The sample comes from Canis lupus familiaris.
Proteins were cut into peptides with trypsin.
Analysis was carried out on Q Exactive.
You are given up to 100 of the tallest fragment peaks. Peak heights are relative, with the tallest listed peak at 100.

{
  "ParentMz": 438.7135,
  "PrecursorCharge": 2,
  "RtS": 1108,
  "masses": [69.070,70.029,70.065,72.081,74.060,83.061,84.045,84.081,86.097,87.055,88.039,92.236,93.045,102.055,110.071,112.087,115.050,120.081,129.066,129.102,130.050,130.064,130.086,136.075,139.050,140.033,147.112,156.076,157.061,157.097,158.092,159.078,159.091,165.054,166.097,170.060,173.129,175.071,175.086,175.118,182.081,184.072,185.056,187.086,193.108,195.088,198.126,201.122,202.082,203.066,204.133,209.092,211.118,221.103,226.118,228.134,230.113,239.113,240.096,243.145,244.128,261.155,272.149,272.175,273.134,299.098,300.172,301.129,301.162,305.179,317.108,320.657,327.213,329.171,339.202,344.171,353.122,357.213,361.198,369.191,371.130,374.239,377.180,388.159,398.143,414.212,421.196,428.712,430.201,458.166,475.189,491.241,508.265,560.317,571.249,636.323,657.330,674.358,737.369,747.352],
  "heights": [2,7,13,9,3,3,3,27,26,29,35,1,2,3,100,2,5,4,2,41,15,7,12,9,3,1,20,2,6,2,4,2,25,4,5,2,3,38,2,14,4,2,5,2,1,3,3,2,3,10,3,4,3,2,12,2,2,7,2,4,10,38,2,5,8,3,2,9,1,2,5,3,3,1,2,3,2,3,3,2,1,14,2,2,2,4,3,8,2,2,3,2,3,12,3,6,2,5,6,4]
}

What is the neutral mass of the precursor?
875.412 Da, from (m/z − 1.00728) × 2.

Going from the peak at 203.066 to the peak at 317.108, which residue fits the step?
Observed difference: 114.042. Matching residue: asparagine (N). Residue mass: 114.043.

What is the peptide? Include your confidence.
DSNWINK
Assignment confidence: very high

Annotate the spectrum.
mz,ion
147.112,y1
261.155,y2
374.239,y3
560.317,y4
674.358,y5
203.066,b2
317.108,b3
129.102,y1-H2O
130.086,y1-NH3
243.145,y2-H2O
244.128,y2-NH3
357.213,y3-NH3
272.149,y4-NH3^2
657.330,y5-NH3
329.171,y5-NH3^2
185.056,b2-H2O
299.098,b3-H2O
88.039,a1
175.071,a2
430.201,p-NH3^2
388.159,int. SNW
414.212,int. NWI
84.081,immonium K-NH3
86.097,immonium L/I
87.055,immonium N
159.091,immonium W